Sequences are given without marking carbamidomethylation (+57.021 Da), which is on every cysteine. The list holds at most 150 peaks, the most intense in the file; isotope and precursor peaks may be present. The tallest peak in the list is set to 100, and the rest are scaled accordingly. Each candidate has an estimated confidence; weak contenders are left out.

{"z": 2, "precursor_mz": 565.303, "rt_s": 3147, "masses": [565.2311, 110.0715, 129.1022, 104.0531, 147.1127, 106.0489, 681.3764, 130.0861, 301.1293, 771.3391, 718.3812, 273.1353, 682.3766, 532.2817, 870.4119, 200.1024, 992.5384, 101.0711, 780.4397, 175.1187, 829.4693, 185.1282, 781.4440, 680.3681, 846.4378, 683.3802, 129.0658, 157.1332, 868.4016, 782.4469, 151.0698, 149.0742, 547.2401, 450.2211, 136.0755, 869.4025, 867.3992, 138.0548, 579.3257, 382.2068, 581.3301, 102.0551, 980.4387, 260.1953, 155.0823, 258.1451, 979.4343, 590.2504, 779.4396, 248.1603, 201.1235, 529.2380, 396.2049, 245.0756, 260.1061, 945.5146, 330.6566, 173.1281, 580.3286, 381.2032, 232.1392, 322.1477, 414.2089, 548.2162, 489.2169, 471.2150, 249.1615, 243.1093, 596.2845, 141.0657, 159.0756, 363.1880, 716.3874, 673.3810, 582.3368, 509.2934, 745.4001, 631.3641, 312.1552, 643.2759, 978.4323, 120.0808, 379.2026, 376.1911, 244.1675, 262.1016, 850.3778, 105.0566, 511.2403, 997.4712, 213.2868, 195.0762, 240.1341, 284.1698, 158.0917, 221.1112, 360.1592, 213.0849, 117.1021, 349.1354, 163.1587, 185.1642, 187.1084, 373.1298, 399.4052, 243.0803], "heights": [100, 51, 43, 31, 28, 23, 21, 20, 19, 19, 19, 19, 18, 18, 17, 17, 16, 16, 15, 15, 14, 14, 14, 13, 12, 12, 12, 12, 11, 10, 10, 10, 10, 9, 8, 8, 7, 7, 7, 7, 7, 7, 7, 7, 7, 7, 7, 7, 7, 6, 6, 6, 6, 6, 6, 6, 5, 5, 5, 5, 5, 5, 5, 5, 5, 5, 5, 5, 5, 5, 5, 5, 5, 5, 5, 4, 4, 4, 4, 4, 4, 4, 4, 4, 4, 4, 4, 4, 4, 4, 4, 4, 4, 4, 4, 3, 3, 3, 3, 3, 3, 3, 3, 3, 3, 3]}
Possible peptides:
- HYLDNQVIK, probability 99%
Molecular formula: C51H80N14O15 | Calculated monoisotopic mass: 1128.5928 Da | Explained intensity: 30% | Cleavages seen: 8 of 8 | From protein: Sideroflexin-4 (Sfxn4, Q925N1) | Position in protein: 54-62
Ion assignments: 147.1127 -> y1 +K | 260.1953 -> y2 +I | 244.1675 -> y4(2+) +QV | 716.3874 -> y6 +DN | 829.4693 -> y7 +L | 992.5384 -> y8 +Y | 301.1293 -> b2 +HY | 414.2089 -> b3 +L | 529.2380 -> b4 +D | 643.2759 -> b5 +N | 322.1477 -> b5(2+) | 771.3391 -> b6 +Q | 870.4119 -> b7 +V | 129.1022 -> y1-H2O | 130.0861 -> y1-NH3 | 396.2049 -> b3-H2O | 273.1353 -> a2 | 471.2150 -> int(LDNQ) | 101.0711 -> imm Q | 110.0715 -> imm H | 136.0755 -> imm Y

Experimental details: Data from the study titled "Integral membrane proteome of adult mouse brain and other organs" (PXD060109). The sample was taken from Mus musculus. Experimental condition: genotype: wild type; material: forebrain; extract: integral membrane fraction (carbonate-extracted); time: adult. Digestion: trypsin.